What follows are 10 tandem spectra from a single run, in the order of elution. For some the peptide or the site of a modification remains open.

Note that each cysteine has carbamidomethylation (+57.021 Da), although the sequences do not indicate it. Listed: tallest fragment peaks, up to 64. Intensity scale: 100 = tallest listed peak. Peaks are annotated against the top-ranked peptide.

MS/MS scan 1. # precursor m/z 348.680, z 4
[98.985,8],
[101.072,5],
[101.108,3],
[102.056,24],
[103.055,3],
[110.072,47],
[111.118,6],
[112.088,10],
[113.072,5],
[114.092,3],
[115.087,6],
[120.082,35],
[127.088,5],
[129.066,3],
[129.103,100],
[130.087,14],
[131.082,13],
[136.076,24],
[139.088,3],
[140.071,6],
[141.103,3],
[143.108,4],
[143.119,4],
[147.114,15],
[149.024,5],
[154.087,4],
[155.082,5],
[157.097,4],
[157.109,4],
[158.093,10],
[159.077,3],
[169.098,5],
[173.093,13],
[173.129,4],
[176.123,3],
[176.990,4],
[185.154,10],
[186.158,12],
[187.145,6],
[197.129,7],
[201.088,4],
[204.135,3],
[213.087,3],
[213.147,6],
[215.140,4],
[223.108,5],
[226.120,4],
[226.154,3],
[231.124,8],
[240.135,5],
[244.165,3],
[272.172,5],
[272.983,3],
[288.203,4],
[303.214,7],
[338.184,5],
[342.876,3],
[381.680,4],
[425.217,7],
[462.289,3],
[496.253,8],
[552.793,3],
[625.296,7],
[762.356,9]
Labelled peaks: 338.184 y2 | 425.217 y3 | 496.253 y4 | 625.296 y5 | 762.356 y6 | 381.680 y6^2+ | 552.793 y9^2+ | 159.077 b2 | 157.109 y1-18 | 158.093 y1-17 | 131.082 a2 | 101.108 K immonium | 102.056 E immonium | 110.072 H immonium | 112.088 R-17 immonium | 136.076 Y immonium
Best match: SAETLKHEASYR
Estimated confidence: firm, 99%
Competing matches: none found
Precursor neutral mass: 1390.691 Da | Order taken from the database: S1-A2, T4-K6, Y11-R12

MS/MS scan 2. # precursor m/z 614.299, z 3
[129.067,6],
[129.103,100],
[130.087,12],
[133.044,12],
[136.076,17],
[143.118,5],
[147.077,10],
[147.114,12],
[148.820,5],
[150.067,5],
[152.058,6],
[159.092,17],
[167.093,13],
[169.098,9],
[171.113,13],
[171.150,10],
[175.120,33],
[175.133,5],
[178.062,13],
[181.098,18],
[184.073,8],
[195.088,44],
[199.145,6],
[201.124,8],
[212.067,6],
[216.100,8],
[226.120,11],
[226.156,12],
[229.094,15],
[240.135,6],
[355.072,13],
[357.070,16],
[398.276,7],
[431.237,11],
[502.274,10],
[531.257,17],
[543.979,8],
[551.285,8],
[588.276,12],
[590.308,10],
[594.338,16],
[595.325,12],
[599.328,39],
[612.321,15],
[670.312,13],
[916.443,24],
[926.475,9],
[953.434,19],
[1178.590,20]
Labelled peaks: 175.120 y1 | 431.237 y5 | 502.274 y6 | 599.328 y7 | 926.475 y10 | 216.100 b2 | 588.276 b5 | 670.312 b12^2+
Best match: SQRSEPTEPTEPAGAAGR
Estimated confidence: good, 90%
Competing matches: none found
Precursor neutral mass: 1839.875 Da | Order taken from the database: S1-Q2, R3-E5, P6-E8, P9-E11, G14-G17

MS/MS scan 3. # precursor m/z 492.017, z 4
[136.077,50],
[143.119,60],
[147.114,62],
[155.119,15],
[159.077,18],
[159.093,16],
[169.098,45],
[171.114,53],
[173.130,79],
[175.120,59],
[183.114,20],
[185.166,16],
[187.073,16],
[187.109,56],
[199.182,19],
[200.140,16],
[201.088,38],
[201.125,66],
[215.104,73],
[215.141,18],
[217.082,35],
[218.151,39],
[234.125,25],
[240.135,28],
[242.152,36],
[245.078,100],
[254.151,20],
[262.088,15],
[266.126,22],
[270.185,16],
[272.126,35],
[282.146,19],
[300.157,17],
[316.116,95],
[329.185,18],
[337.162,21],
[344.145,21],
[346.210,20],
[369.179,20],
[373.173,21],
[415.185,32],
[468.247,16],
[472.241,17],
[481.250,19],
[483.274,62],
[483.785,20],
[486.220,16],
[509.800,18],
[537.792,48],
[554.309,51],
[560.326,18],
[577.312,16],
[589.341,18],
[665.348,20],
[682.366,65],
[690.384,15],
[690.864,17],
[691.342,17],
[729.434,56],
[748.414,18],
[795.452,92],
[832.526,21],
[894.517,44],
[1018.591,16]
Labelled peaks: 147.114 y1 | 218.151 y2 | 832.526 y8 | 1018.591 y10 | 509.800 y10^2+ | 560.326 y11^2+ | 690.864 y13^2+ | 201.125 b2 | 472.241 b5 | 200.140 y2-18 | 183.114 b2-18 | 173.130 a2
Best match: VTVGDITCTGEGTSKKLAK
Estimated confidence: good, 90%
Competing matches: none found
Precursor neutral mass: 1964.039 Da | Order taken from the database: V1-T2, V3-D5, T7-C8, G10-E11, G12-L17

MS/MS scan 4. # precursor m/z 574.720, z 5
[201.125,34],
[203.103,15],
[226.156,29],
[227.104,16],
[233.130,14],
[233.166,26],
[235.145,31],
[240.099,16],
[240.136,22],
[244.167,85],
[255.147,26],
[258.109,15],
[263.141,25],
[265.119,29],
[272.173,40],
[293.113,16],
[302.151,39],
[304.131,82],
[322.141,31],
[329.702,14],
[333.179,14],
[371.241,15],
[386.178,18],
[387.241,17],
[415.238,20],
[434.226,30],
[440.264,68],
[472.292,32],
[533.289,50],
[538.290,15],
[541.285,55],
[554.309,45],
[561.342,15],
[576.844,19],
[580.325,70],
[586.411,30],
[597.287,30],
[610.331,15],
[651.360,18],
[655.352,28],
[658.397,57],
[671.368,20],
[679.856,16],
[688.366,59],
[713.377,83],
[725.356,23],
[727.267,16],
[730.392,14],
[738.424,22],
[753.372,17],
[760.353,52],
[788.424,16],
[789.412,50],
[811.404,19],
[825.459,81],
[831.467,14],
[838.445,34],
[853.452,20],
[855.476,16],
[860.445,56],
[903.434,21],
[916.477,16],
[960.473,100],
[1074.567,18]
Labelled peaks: 244.167 y2 | 561.342 y5 | 658.397 y6 | 329.702 y6^2+ | 838.445 b7 | 226.156 y2-18 | 201.125 a2
Best match: IDNRPLEKPYIREEDKSKPGFLPK
Estimated confidence: tentative, 60%
Competing matches: none found
Precursor neutral mass: 2868.564 Da
Probable second peptide in the scan: SSFLGTNPAPR [z=2] - 272.173 y2 | 322.141 b3 | 440.264 y4 | 554.309 y5 | 655.352 y6 | 825.459 y8

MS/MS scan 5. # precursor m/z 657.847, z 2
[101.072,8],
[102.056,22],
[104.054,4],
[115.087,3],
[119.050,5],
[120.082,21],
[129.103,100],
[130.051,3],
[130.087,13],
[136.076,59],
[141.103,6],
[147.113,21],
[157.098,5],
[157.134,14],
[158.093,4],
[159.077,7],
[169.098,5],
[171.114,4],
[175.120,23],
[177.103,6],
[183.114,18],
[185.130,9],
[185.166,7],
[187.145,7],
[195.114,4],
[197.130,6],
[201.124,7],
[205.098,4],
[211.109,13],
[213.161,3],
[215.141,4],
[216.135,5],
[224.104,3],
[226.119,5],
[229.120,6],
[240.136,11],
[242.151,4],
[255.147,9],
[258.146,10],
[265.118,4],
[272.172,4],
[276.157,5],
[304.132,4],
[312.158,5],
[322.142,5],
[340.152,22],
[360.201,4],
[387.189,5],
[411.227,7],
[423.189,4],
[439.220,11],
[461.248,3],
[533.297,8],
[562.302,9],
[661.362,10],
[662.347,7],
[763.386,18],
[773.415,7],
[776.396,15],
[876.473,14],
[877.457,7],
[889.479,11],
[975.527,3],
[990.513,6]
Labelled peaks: 147.113 y1 | 276.157 y2 | 533.297 y4 | 763.386 y6 | 876.473 y7 | 211.109 b2 | 340.152 b3 | 439.220 b4 | 129.103 y1-18 | 130.087 y1-17 | 258.146 y2-18 | 387.189 y3-18 | 322.142 b3-18 | 183.114 a2 | 312.158 a3 | 411.227 a4 | 101.072 Q immonium | 102.056 E immonium
Best match: [-17.0265]-QVEVLTEKEEK
Estimated confidence: firm, 99%
Competing matches: none found
Precursor neutral mass: 1313.679 Da | Order taken from the database: Q1-V2, T6-E7, K8-E9

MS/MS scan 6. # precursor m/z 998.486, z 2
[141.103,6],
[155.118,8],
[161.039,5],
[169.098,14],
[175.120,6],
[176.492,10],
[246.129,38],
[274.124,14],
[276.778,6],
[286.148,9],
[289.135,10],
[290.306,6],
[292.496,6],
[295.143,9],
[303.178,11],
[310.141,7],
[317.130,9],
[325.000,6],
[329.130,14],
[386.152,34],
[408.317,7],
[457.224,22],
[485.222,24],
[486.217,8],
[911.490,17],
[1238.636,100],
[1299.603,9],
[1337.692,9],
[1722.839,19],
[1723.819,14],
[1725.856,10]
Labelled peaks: 175.120 y1 | 303.178 y2 | 911.490 y7 | 1238.636 y10 | 1337.692 y11 | 1722.839 y15 | 274.124 b2 | 246.129 a2 | 141.103 internal PA-28 | 169.098 internal PA | 317.130 internal CGV | 329.130 internal PAC | 386.152 internal PACG | 485.222 internal PACGV
Best match: CIPACGVPTEPFQVHQR
Estimated confidence: good, 90%
Competing matches: none found
Precursor neutral mass: 1994.957 Da | Order taken from the database: C1-I2, P3-G6, P8-E10, P11-H15

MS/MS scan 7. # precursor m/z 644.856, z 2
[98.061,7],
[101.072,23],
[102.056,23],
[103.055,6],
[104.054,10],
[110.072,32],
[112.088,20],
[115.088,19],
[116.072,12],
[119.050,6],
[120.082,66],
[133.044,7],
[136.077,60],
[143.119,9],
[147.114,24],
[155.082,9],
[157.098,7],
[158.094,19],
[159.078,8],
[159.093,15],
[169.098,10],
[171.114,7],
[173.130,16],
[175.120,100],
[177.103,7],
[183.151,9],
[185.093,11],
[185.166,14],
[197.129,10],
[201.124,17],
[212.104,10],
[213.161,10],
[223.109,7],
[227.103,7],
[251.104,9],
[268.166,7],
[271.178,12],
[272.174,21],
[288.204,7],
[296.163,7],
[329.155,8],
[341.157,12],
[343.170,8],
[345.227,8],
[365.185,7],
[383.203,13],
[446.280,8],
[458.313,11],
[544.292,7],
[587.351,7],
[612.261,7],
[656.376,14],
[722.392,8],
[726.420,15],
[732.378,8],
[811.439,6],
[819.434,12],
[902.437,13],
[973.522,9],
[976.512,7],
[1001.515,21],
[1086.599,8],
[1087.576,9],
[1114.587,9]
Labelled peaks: 175.120 y1 | 288.204 y2 | 345.227 y3 | 446.280 y4 | 159.078 b2 | 1001.515 b10 | 1114.587 b11 | 158.094 y1-17 | 271.178 y2-17 | 1086.599 a11 | 101.072 Q immonium | 102.056 E immonium | 112.088 R-17 immonium
Best match: TGLRETGQTGLR
Estimated confidence: good, 90%
Competing matches: none found
Precursor neutral mass: 1287.697 Da | Order taken from the database: T1-G2, L3-Q8

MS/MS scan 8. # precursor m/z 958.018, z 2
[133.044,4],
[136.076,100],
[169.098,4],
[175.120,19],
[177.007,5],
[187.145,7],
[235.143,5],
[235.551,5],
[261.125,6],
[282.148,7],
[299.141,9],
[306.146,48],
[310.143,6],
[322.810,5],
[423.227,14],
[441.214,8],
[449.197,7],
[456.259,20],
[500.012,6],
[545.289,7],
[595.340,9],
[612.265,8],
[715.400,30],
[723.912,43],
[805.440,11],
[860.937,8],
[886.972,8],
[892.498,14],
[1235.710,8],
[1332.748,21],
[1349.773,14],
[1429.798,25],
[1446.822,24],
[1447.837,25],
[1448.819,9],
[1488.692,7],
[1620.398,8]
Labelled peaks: 175.120 y1 | 456.259 y4 | 1349.773 y12 | 1446.822 y13 | 723.912 y13^2+ | 805.440 y14^2+ | 886.972 y15^2+ | 306.146 b3 | 595.340 y5-17 | 1235.710 y11-17 | 1332.748 y12-17 | 1429.798 y13-17 | 715.400 y13-17^2+ | 261.125 internal YP | 282.148 internal PPS | 136.076 Y immonium | 1447.837 y13 13C
Best match: AAYYPPSQIAQLRPSPR
Estimated confidence: good, 90%
Competing matches: none found
Precursor neutral mass: 1914.021 Da | Order taken from the database: P6-R13, P14-P16

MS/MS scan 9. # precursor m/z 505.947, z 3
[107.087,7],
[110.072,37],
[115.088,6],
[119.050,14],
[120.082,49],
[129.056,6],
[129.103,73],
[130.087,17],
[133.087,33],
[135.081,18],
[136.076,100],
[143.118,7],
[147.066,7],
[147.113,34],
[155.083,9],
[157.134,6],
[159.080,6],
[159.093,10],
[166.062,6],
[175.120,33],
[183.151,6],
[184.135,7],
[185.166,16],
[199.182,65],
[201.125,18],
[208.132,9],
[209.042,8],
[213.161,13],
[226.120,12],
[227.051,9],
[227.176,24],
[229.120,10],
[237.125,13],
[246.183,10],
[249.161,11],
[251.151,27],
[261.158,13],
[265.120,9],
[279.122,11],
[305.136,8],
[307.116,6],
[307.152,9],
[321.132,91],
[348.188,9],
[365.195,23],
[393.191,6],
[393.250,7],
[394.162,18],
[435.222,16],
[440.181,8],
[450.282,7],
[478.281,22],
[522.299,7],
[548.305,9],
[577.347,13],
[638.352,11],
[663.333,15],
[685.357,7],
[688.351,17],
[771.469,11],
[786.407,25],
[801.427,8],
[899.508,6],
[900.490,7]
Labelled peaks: 147.113 y1 | 261.158 y2 | 348.188 y3 | 435.222 y4 | 548.305 y5 | 663.333 y6 | 251.151 b2 | 365.195 b3 | 478.281 b4 | 577.347 b5 | 685.357 b12^2+ | 129.103 y1-18 | 130.087 y1-17 | 450.282 a4 | 110.072 H immonium | 136.076 Y immonium
Best match: LHNLVYLDLSSNK
Estimated confidence: firm, 99%
Competing matches: none found
Precursor neutral mass: 1514.819 Da | Order taken from the database: L1-H2, Y6-L7

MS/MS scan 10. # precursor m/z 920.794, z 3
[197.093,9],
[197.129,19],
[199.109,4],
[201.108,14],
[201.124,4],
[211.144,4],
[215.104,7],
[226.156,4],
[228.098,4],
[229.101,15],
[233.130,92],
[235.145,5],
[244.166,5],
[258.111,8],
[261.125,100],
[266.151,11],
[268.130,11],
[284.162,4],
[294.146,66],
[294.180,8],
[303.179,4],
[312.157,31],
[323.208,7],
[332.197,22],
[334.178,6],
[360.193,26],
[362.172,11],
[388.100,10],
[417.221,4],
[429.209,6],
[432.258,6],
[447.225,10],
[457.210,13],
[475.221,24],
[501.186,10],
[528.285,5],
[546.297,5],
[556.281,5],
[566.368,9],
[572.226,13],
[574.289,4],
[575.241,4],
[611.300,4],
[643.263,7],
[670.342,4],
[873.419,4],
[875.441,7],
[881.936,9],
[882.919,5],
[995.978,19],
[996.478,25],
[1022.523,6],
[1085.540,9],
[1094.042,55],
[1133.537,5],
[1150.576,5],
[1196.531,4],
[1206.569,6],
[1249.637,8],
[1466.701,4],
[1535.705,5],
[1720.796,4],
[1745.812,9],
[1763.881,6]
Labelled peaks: 303.179 y2 | 417.221 y3 | 881.936 y16^2+ | 995.978 y18^2+ | 1094.042 y20^2+ | 215.104 b2 | 312.157 b3 | 475.221 b4 | 574.289 b5 | 670.342 y5-17 | 1206.569 y10-17 | 1535.705 y14-17 | 873.419 y16-17^2+ | 1085.540 y20-17^2+ | 197.093 b2-18 | 294.146 b3-18 | 457.210 b4-18 | 556.281 b5-18 | 284.162 a3 | 447.225 a4 | 546.297 a5 | 294.180 internal PVP | 360.193 internal PYV | 362.172 internal TPY | 996.478 y18^2+ 13C
Best match: [+42.0106]-ATPYVPVPMPIGNSASSFTNNRNQR
Estimated confidence: good, 90%
Competing matches: none found
Precursor neutral mass: 2759.360 Da | Order taken from the database: A1-T2, P6-V7, P8-M9, P10-R22, Q24-R25

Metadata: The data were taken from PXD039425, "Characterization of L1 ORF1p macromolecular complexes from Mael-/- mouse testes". Species of origin: Mus musculus. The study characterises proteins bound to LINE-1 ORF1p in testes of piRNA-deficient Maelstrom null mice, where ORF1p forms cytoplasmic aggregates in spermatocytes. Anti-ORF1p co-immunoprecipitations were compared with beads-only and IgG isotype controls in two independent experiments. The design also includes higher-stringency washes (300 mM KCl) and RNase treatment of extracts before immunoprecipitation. Anti-ORF1p antibody on Dynabeads M-270 Epoxy, testis extracts; beads dissolved in SDS/DTT, in-solution trypsin digestion, desalting; nanoLC (UltiMate 3000, PicoFrit C18, 3-36% acetonitrile) on Q Exactive; Proteome Discoverer SEQUEST, PSM counts. The sample: strain: C57BL/6; material: testis extract; genotype: Mael knockout; time: 3 months of age; treatment: anti-ORF1p immunoprecipitation; rnase treatment: none. Proteins were cut into peptides with trypsin. Instrument: Q Exactive; fragmentation: HCD.